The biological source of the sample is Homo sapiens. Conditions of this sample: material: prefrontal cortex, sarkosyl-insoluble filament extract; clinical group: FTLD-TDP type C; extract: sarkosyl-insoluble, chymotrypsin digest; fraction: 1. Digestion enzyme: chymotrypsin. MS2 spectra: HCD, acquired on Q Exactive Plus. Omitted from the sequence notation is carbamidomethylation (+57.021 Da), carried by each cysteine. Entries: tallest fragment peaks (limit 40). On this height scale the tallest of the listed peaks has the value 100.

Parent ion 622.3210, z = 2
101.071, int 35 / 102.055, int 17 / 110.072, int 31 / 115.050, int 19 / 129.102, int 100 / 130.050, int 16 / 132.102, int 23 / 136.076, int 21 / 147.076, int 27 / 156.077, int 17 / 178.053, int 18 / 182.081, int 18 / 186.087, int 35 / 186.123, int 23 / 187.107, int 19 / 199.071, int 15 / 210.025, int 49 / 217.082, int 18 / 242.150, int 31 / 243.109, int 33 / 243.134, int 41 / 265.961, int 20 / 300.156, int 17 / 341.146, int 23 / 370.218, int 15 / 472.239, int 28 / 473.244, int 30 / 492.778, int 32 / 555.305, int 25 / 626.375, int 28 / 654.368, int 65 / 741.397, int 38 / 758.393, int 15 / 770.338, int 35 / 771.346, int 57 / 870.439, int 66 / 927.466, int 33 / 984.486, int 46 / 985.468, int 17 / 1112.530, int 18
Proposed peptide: NVRGQVSEGGQL
Probability correct: 99%
PTMs: none
Molecular formula: C50H86N18O19
Monoisotopic mass: 1242.6317 Da
Precursor mass error: -3.4 ppm
Matched intensity: 46%
Neutral mass: 1242.627 Da
Order not fixed by the main ion series: N1-R3, G4-Q5
Labelled peaks:
132.102  y1 +L
370.218  b3 +NVR
555.305  b5 +GQ
654.368  b6 +V
741.397  b7 +S
870.439  b8 +E
927.466  b9 +G
984.486  b10 +G
1112.530  b11 +Q
242.150  y2-H2O
243.134  y2-NH3
300.156  y3-NH3
186.123  a2
626.375  a6
243.109  int(GGQ)
101.071  immonium Q
102.055  immonium E